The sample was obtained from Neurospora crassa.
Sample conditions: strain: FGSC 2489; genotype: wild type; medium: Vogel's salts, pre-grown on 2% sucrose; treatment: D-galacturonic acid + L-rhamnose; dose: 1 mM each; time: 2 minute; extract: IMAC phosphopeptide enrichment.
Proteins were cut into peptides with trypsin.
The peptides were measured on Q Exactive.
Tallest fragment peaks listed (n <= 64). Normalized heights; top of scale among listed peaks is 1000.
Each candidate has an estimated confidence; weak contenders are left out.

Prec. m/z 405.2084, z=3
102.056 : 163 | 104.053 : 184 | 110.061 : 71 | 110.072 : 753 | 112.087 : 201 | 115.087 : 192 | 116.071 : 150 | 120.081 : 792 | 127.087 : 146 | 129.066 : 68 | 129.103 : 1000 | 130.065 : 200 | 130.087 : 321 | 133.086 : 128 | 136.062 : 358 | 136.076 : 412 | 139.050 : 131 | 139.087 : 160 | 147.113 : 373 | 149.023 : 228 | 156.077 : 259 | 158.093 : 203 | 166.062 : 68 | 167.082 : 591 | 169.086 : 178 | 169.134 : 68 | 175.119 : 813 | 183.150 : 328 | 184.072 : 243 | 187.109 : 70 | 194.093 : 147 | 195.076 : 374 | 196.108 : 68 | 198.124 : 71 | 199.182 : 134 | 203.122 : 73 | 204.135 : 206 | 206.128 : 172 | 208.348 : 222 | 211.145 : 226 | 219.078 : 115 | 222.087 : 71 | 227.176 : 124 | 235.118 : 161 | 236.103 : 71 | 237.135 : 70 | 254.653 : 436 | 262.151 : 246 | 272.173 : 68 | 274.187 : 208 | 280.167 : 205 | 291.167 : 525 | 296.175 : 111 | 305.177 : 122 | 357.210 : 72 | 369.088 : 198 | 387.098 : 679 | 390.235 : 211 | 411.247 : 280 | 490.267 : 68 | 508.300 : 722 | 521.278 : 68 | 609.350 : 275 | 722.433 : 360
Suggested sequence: NS(+79.97)PLLTPHVR
Confidence: firm, 99%
Modified residues: phosphorylation on S2
Calculated mass: 1212.6016 Da
Error: +1.4 ppm
Bond coverage: 6 of 9
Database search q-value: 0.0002
Source protein: non-specific serine/threonine protein kinase (stk-30, Q7RX41)
Species: Neurospora crassa
Observed mass: 1212.603 Da
Residues whose order the peaks leave open: N1-L4
Peak assignments:
110.072 → imm. H
112.087 → imm. R-NH3
158.093 → y1-NH3
175.119 → y1
184.072 → b2-H3PO4
206.128 → y3++
254.653 → y4++
274.187 → y2
296.175 → y5-H2O++
305.177 → y5++
411.247 → y3
508.300 → y4
609.350 → y5
722.433 → y6